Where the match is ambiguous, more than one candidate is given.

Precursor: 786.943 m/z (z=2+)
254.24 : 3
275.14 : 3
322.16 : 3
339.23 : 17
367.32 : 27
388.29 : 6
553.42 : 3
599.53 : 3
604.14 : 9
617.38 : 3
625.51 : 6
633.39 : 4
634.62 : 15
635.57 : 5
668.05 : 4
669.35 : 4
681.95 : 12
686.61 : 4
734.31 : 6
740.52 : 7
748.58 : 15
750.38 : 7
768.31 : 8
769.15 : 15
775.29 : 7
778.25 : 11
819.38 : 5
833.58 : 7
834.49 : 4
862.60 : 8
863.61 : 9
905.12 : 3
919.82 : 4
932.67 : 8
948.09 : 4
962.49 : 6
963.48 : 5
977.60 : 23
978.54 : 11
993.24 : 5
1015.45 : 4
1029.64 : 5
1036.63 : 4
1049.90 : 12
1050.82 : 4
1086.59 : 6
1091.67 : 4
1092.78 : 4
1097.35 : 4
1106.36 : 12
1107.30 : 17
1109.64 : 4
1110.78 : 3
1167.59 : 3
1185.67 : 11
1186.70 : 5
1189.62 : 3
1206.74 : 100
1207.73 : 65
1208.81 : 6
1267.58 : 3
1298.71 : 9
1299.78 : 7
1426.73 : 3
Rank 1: K[+27.9949]PIPFEFQAVIQK
Reliability: low, 45%
Competing matches: [+27.9949]-KPIPFEFQAVIQK (very low, 35%)
Protein's organism: Saccharomyces cerevisiae
Assigned peaks, taking the likeliest candidate: {"y10": 1206.74, "y10 13C": 1207.73, "b3": 367.32, "a3": 339.23, "precursor-18^2": 778.25, "b10": 1185.67, "y10^2": 604.14, "b11": 1298.71, "b11 13C": 1299.78, "y7": 833.58, "b6": 740.52, "y3": 388.29, "b9": 1086.59, "b10 13C": 1186.70, "y7 13C": 834.49, "y9": 1109.64, "y9-18": 1091.67, "y6": 686.61, "b8": 1015.45, "y9 13C": 1110.78, "b2": 254.24, "y10-17": 1189.62, "y2": 275.14, "b12": 1426.73}

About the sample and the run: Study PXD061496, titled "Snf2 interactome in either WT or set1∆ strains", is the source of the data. The sample under study is from Saccharomyces cerevisiae. The sample: material: Snf2-GFP affinity purification; extract: GFP nanobody pull-down, in-gel trypsin digest. Proteins were subjected to digestion with trypsin. What were the spectra measured on? Orbitrap Fusion. The fragment scans are low resolution (about ±0.5 m/z).